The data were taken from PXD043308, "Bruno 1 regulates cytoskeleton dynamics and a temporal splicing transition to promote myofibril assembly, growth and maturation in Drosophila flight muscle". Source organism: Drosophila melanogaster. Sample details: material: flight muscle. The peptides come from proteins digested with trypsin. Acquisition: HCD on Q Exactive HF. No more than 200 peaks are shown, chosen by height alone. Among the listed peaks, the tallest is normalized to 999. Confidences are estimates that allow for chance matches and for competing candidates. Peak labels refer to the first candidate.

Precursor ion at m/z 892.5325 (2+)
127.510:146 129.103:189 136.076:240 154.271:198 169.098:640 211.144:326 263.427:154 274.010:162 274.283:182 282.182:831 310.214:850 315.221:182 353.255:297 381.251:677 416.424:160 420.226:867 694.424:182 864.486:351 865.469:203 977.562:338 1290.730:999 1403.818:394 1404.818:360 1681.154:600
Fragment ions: y1-H2O+ 129.103, b2+ 169.098, internal PL 211.144, b3+ 282.182, internal PLV 310.214, a4+ 353.255, b4+ 381.251, y7+ 864.486, y8+ 977.562, y11+ 1290.730, y12+ 1403.818, y12+ isotope 1404.818
Match: APLVLAELLFTENIIK
Estimated probability: 90%
Other candidates: n/a
Modified residues: none
Matched intensity: 66%
From protein: Eukaryotic translation initiation factor 5 (eIF5, Q9VXK6)
Protein's organism: Drosophila melanogaster
Order taken from the database: A1-P2, A6-L8, F10-K16